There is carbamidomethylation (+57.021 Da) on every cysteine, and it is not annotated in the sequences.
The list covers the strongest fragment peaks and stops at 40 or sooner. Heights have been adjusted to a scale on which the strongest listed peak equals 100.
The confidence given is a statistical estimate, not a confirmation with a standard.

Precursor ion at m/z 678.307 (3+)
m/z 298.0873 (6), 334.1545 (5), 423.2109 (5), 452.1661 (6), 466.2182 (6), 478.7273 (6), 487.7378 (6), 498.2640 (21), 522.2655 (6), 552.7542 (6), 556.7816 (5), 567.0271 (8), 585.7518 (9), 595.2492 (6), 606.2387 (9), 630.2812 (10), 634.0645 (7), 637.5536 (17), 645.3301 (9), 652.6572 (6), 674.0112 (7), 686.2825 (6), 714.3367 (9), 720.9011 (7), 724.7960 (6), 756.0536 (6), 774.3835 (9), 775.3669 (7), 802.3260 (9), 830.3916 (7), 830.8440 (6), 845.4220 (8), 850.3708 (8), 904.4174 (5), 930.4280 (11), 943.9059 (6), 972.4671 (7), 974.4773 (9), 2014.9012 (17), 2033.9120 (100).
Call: EPFDPENTEEAEFHVDK
Match probability: 0.90
Modified residues: none; Molecular formula: C89H125N21O34; Monoisotopic mass: 2031.8698 Da; Explained intensity: 19%; Bond coverage: 6 of 16; Precursor neutral mass: 2031.899 Da; Order not fixed by the main ion series: E1-E9, H14-D16
Assigned peaks:
- y4, 498.2640
- y5, 645.3301
- y6, 774.3835
- y8, 974.4773
- y7, 845.4220
- y8^2, 487.7378
- y8-H2O^2, 478.7273
- b16^2, 943.9059
- y7^2, 423.2109

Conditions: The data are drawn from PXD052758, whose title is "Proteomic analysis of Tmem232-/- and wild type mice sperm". Source species: Mus musculus. Experimental condition: material: sperm from caudal epididymis; time: 8 weeks old; multiplexed genotypes: Tmem232 knockout and wild type. Digestion enzyme: trypsin. Measured on timsTOF Pro. Processing: isotope clusters collapsed and converted to charge 1; other peaks left as measured.